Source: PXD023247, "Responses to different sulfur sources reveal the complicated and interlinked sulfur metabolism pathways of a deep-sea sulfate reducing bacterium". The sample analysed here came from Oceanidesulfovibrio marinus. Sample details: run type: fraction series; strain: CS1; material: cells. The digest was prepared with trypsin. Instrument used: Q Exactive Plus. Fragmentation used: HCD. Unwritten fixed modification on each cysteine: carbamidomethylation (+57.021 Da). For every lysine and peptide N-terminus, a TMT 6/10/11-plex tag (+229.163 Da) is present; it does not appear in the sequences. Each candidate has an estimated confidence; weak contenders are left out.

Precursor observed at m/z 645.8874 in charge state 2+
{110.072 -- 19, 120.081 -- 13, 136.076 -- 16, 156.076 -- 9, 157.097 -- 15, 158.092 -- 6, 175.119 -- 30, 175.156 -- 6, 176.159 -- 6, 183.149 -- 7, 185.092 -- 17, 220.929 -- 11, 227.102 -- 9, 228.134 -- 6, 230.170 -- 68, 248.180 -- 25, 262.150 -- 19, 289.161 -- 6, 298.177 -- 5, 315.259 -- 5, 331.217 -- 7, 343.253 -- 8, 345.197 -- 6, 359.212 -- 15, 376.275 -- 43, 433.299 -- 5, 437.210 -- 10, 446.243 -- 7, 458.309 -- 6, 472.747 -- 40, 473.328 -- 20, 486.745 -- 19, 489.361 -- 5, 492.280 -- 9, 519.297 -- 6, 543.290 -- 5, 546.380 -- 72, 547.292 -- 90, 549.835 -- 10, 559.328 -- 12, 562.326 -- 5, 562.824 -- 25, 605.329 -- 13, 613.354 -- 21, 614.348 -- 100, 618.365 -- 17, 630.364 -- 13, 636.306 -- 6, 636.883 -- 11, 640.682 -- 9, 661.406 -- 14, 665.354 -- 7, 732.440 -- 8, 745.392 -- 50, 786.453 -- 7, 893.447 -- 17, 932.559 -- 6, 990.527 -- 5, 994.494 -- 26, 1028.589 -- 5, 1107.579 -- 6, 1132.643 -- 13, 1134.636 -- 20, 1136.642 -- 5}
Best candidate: ESLADGIK
Conf.: near certain, 99%
Lower-ranked matches: none close
Modified residues: only the fixed ones
Formula: C51[13C]8H101N11[15N]2O18
Monoisotopic mass: 1289.7597 Da
Precursor error: +0.5 ppm
Bond coverage: 7 of 7
Source protein: Adenosylhomocysteinase (ahcY, A0A6P1ZNC1)
Position in protein: 243-250
Taxon: Oceanidesulfovibrio marinus
Neutral mass: 1289.760 Da
Stretches of unproven order: none
Matched peaks: 546.380 (y3), 230.170 (cleaved tag), 745.392 (b5), 376.275 (y1), 359.212 (b1), 661.406 (y4), 630.364 (b4), 559.328 (b3), 636.883 (parent-H2O^2), 732.440 (y5), 331.217 (a1), 446.243 (b2), 932.559 (y7), 489.361 (y2)